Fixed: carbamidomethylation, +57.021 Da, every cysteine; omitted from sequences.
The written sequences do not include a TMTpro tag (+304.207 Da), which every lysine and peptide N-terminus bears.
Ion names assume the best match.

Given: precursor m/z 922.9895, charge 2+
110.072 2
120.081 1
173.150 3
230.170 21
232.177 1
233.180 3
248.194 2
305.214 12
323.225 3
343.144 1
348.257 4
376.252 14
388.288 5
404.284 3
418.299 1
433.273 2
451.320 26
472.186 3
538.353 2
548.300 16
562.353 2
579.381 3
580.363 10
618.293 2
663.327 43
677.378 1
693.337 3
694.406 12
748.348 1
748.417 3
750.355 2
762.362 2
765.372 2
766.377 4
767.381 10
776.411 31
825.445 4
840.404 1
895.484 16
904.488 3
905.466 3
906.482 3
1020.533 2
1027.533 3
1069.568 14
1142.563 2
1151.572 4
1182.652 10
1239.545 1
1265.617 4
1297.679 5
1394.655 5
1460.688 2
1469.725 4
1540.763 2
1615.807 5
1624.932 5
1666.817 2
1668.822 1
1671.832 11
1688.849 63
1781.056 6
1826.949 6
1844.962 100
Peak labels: 120.08 is Imm-F, 305.21 is whole tag, 343.14 is int. PMN, 348.26 is a1, 376.25 is b1, 433.27 is b2, 451.32 is y1, 472.19 is int. PMNE, 548.30 is b3, 562.35 is y2-H2O, 580.36 is y2, 663.33 is b4, 677.38 is y3-NH3, 694.41 is y3, 748.42 is a5, 776.41 is b5, 825.45 is y4, 904.49 is y5-H2O, 905.47 is b6-H2O, 1020.53 is b7, 1069.57 is y6, 1151.57 is b8, 1182.65 is y7, 1265.62 is b9, 1297.68 is y8, 1394.66 is b10, 1469.73 is y10, 1844.96 is prec
Candidate sequences:
1. AGDDLFPMNEK (prob. 0.99)
Modifications: only the fixed ones
Monoisotopic mass: 1843.9635 Da
Precursor mass error: +0.5 ppm
Share of listed intensity explained: 62%
Backbone bonds with an ion: 9 of 10
From protein: aldose reductase (LOC103050065, A0A9F2QV28)
Location: 96-106

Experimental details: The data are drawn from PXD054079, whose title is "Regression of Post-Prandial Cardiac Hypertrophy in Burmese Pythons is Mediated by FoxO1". The sample under study is from Python bivittatus. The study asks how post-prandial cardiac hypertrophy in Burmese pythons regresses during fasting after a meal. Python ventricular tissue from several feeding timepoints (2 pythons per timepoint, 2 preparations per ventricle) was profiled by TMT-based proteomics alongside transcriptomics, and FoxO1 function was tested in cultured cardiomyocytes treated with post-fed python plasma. Recorded for this sample: material: heart ventricle tissue; mixed: pooled feeding timepoints (TMT multiplex). Proteolysis: trypsin. Spectrometer: Q Exactive HF-X. Where isotope peaks gave a fragment's charge, it was converted to its singly charged m/z.